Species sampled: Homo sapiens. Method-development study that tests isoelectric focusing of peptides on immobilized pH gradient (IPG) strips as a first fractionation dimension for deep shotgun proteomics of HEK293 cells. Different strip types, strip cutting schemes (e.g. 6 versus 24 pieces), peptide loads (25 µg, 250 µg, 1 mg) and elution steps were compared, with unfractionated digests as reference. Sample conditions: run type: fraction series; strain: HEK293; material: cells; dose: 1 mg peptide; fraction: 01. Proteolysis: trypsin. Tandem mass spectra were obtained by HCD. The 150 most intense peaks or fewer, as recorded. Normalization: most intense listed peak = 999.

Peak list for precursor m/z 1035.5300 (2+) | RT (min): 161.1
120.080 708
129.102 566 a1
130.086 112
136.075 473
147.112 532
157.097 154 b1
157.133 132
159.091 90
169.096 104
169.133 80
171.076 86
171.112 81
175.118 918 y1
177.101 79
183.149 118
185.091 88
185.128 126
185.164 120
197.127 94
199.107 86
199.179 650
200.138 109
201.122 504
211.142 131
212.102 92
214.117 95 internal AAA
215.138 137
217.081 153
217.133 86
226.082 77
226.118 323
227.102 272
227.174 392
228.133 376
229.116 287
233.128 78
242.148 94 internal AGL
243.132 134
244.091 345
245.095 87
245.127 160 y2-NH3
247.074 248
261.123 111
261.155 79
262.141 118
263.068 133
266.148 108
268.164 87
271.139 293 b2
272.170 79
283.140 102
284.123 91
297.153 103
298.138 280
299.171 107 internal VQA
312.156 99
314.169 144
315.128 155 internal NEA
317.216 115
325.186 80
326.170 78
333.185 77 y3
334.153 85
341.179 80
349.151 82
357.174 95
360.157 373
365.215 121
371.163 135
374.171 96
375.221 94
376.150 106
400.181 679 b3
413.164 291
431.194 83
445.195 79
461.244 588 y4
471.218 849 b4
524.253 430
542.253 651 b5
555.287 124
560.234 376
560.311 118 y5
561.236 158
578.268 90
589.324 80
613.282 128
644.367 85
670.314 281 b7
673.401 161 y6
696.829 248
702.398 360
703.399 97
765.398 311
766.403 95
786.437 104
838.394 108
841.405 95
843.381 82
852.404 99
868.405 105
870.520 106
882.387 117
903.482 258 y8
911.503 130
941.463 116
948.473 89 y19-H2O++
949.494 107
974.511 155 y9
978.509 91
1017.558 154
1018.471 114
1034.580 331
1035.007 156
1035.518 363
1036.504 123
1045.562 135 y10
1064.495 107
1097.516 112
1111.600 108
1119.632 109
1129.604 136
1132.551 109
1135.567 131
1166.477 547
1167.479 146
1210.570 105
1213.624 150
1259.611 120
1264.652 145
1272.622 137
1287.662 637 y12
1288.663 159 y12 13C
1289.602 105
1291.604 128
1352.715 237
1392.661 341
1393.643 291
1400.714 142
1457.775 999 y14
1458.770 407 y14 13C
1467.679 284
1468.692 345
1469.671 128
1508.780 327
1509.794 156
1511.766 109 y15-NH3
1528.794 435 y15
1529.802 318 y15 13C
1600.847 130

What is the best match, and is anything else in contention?
[Carbamyl]-LNEAAAGLNQAATELVQASR
Probability: 99%

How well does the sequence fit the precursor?
The error is -2.3 ppm relative to the theoretical m/z of 1035.5323.